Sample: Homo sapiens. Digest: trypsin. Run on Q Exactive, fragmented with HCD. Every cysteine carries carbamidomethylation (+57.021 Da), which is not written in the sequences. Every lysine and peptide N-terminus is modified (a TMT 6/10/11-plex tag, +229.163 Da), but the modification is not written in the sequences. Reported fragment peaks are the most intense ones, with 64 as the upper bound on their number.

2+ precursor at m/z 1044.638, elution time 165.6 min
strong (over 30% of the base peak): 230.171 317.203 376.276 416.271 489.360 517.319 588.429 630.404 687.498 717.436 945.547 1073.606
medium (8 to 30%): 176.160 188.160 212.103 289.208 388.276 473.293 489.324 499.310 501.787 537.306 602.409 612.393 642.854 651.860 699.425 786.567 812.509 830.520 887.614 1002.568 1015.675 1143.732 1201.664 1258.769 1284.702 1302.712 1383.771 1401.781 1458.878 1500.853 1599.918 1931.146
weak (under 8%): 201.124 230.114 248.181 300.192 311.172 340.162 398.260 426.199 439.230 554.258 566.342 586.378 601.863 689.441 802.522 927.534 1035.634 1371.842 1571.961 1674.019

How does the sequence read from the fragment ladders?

From precursor m/z 1044.638 and charge 2+, the neutral mass comes to 2087.261 Da.

y series (read from the C-terminus; start 19.018, water plus a proton):
y1 376.276: +357.258 = K(+229.16)
y2 489.360: +113.084 = L/I
y3 588.429: +99.069 = V
y4 687.498: +99.069 = V
y5 786.567: +99.069 = V
y6 887.614: +101.047 = T
y7 1015.675: +128.061 = Q
y? 1143.732: +128.057 = a gap (could be Q, or A + G, in either order)
y? 1258.769: +115.037 = D
y? 1371.842: +113.073 = L/I
y? 1458.878: +87.036 = S
y? 1571.961: +113.083 = L/I
Gap from the last y ion to MH+: 516.31 = a gap (could be M + R, or T + W, after taking off the terminal +229.16, in either order)

b series (read from the N-terminus; start 1.007, a proton):
b1 317.203: +316.196 = S with the terminal +229.16
b2 416.271: +99.068 = V
b3 517.319: +101.048 = T
b4 630.404: +113.085 = L/I
b5 717.436: +87.032 = S
b6 830.520: +113.084 = L/I
b7 945.547: +115.027 = D
b8 1002.568: +57.021 = G
b9 1073.606: +71.038 = A
b10 1201.664: +128.058 = Q
b11 1302.712: +101.048 = T
b12 1401.781: +99.069 = V
b13 1500.853: +99.072 = V
b14 1599.918: +99.065 = V
Last b ion to MH+ minus water: 470.34 = a gap (could be K(+229.16) + L/I, in either order)

The sequence assigned to this spectrum is SVTLSLDGAQTVVVIK, and its computed mass is 2087.261 Da. Telling L from I takes more than these masses.

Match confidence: near certain, 99%
Ions assigned:
| m/z | ion |
|---|---|
| 376.276 | y1 |
| 489.360 | y2 |
| 588.429 | y3 |
| 687.498 | y4 |
| 786.567 | y5 |
| 887.614 | y6 |
| 1015.675 | y7 |
| 1143.732 | y9 |
| 1258.769 | y10 |
| 1371.842 | y11 |
| 1458.878 | y12 |
| 1571.961 | y13 |
| 317.203 | b1 |
| 416.271 | b2 |
| 517.319 | b3 |
| 630.404 | b4 |
| 717.436 | b5 |
| 830.520 | b6 |
| 945.547 | b7 |
| 1002.568 | b8 |
| 1073.606 | b9 |
| 1201.664 | b10 |
| 1302.712 | b11 |
| 1401.781 | b12 |
| 1500.853 | b13 |
| 1599.918 | b14 |
| 398.260 | b2-H2O |
| 499.310 | b3-H2O |
| 612.393 | b4-H2O |
| 699.425 | b5-H2O |
| 812.509 | b6-H2O |
| 927.534 | b7-H2O |
| 1284.702 | b11-H2O |
| 1383.771 | b12-H2O |
| 289.208 | a1 |
| 388.276 | a2 |
| 489.324 | a3 |
| 602.409 | a4 |
| 689.441 | a5 |
| 802.522 | a6 |
| 1035.634 | precursor-H2O++ |
| 201.124 | internal VT |
| 212.103 | internal QT-H2O |
| 230.114 | internal QT |
| 300.192 | internal TVV |
| 230.171 | whole tag |